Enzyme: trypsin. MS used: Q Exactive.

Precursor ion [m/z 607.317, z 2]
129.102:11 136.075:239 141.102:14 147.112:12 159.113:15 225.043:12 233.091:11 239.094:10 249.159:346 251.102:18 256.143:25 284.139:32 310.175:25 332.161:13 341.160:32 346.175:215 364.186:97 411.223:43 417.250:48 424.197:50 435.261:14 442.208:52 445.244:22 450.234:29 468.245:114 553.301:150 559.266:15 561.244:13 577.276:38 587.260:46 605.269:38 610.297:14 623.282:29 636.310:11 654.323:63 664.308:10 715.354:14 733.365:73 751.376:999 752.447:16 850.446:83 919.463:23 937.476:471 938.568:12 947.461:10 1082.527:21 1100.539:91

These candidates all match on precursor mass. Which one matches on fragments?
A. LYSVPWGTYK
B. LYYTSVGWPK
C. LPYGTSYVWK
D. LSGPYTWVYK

Answer: A

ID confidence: 0.99
Annotated peaks:
mz,ion
129.102,y1-H2O
136.075,immonium Y
147.112,y1
233.091,internal YS-H2O
249.159,a2
251.102,internal YS
256.143,internal PW-CO
284.139,internal PW
310.175,y2
341.160,internal PWG
346.175,b3-H2O
364.186,b3
411.223,y3
442.208,internal PWGT
445.244,b4-H2O
450.234,y4-H2O
468.245,y4
605.269,internal PWGTY
636.310,y5-H2O
654.323,y5
733.365,y6-H2O
751.376,y6
850.446,y7
919.463,y8-H2O
937.476,y8
1082.527,y9-H2O
1100.539,y9